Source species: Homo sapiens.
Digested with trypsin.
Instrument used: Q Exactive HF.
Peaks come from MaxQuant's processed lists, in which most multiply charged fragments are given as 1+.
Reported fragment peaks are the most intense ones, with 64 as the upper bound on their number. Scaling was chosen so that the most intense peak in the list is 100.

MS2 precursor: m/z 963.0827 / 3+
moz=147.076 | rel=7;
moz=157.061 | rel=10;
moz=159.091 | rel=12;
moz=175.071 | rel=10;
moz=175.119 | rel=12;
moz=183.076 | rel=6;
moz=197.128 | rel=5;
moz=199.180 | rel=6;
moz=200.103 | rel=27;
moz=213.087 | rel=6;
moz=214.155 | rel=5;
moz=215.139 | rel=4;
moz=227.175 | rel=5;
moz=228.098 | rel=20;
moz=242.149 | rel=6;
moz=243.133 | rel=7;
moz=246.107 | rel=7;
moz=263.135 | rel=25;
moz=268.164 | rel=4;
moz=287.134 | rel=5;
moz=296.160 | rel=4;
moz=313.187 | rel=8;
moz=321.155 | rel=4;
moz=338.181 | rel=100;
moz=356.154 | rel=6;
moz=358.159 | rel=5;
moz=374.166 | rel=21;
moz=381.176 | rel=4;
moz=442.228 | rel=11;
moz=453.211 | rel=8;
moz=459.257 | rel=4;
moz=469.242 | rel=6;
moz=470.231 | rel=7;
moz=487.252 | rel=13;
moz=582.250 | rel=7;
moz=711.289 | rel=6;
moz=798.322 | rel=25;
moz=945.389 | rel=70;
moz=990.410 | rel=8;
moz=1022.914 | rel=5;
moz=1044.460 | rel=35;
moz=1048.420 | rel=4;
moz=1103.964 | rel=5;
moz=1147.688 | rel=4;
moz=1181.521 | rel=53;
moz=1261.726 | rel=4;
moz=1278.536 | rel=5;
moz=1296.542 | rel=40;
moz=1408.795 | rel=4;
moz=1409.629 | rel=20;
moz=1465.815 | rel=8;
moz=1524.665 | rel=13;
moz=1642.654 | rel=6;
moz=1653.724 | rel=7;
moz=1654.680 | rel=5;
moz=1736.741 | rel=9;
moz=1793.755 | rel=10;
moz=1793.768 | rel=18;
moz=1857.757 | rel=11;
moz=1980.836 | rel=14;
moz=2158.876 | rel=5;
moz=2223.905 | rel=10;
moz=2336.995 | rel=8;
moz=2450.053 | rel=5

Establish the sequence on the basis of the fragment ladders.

With a charge of 3+, the precursor at m/z 963.0827 amounts to 2886.226 Da as a neutral molecule.

y series from the C-terminal end, starting value H2O + H+ (19.018):
y1 175.119: +156.101 = R
y2 338.181: +163.062 = Y
y3 453.211: +115.030 = D
y4 582.250: +129.039 = E
y5 711.289: +129.039 = E
y6 798.322: +87.033 = S
y7 945.389: +147.067 = F
y8 1044.460: +99.071 = V
y9 1181.521: +137.061 = H
y10 1296.542: +115.021 = D
y11 1409.629: +113.087 = L/I
y12 1524.665: +115.036 = D
y13 1653.724: +129.059 = E
y? 2158.876: +505.152 = a stretch that the mass alone does not identify
From the final y ion to the full peptide (MH+): 728.36 = a stretch that the mass alone does not identify

From a start of one proton (1.007), the b ions read from the N-terminal end:
b2 175.071: +174.064 = a gap, perhaps A + C, or S + S
b3 246.107: +71.036 = A
b4 374.166: +128.059 = Q
b5 487.252: +113.086 = L/I

From b 487.252, y 2158.876 and the neutral mass: 242.11 = a gap, perhaps E + L/I, or N + Q

These singly charged ions give only part of the sequence: [174.064]AQL[242.11][505.152]EDLDHVFSEEDYR. I and L are not distinguished.

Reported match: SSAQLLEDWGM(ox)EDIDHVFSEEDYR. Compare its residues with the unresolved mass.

- SS: calculated 174.064, observed 174.064
- LE: calculated 242.127, observed 242.11
- DWGM(ox): calculated 505.163, observed 505.152
Total: 2886.229 Da calculated, 2886.226 Da from the precursor.

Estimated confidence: 99%
Assigned peaks: a2+ = 147.08, b2-H2O+ = 157.06, W immonium = 159.09, b2+ = 175.07, y1+ = 175.12, LL-CO internal = 199.18, AQ internal = 200.10, QL-CO internal = 214.16, LE-CO internal = 215.14, LL internal = 227.18, b3-H2O+ = 228.10, QL internal = 242.15, LE internal = 243.13, b3+ = 246.11, SAQ internal = 287.13, AQL internal = 313.19, y2-NH3+ = 321.16, y2+ = 338.18, y5++ = 356.15, LED internal = 358.16, b4+ = 374.17, y3+ = 453.21, a5+ = 459.26, b5-H2O+ = 469.24, b5-NH3+ = 470.23, b5+ = 487.25, y4+ = 582.25, y5+ = 711.29, y6+ = 798.32, y7+ = 945.39, y8+ = 1044.46, y9+ = 1181.52, y10-H2O+ = 1278.54, y10+ = 1296.54, y11+ = 1409.63, y12+ = 1524.67, y13+ = 1653.72, y14-CH4SO+ = 1736.74, y15-CH4SO+ = 1793.76, y15+ = 1857.76, y17+ = 2158.88, y18-CH4SO+ = 2223.91, y19-CH4SO+ = 2337.00